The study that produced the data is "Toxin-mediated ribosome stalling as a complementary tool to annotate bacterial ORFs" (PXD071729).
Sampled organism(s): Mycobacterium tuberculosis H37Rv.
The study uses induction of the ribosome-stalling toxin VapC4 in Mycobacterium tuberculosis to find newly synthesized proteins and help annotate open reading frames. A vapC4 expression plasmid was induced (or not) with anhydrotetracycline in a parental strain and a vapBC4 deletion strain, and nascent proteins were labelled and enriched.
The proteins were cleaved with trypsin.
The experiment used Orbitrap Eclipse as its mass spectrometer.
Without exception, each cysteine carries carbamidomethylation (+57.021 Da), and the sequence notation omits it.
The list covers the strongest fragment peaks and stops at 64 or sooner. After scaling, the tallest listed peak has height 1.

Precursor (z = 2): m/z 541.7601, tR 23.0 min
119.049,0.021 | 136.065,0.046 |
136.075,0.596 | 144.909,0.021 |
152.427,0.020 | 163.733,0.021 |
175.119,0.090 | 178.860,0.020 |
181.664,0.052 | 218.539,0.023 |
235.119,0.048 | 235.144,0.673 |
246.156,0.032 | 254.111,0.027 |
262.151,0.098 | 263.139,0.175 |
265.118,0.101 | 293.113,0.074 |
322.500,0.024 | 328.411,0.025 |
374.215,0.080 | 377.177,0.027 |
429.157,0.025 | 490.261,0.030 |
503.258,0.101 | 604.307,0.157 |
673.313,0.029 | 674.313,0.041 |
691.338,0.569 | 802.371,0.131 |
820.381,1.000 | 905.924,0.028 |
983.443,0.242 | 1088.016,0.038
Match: VYESTEQAR
Assignment confidence: 99%
PTMs: none
Theoretical neutral mass: 1081.5040 Da
Precursor error: +1.5 ppm
Share of listed intensity explained: 87%
Bond coverage: 8 of 8
Protein match: Threonine--tRNA ligase (thrS, P9WFT5)
Location: 151-159
Neutral mass: 1081.506 Da
Order not fixed by the main ion series: none
Annotation:
119.049,0.021 <none> | 136.065,0.046 <none> |
136.075,0.596 <Imm-Y> | 144.909,0.021 <none> |
152.427,0.020 <none> | 163.733,0.021 <none> |
175.119,0.090 <y1> | 178.860,0.020 <none> |
181.664,0.052 <none> | 218.539,0.023 <none> |
235.119,0.048 <none> | 235.144,0.673 <a2> |
246.156,0.032 <y2> | 254.111,0.027 <none> |
262.151,0.098 <none> | 263.139,0.175 <b2> |
265.118,0.101 <YE-CO internal> | 293.113,0.074 <YE internal> |
322.500,0.024 <none> | 328.411,0.025 <none> |
374.215,0.080 <y3> | 377.177,0.027 <none> |
429.157,0.025 <none> | 490.261,0.030 <none> |
503.258,0.101 <y4> | 604.307,0.157 <y5> |
673.313,0.029 <none> | 674.313,0.041 <y6-NH3> |
691.338,0.569 <y6> | 802.371,0.131 <y7-H2O> |
820.381,1.000 <y7> | 905.924,0.028 <none> |
983.443,0.242 <y8> | 1088.016,0.038 <none>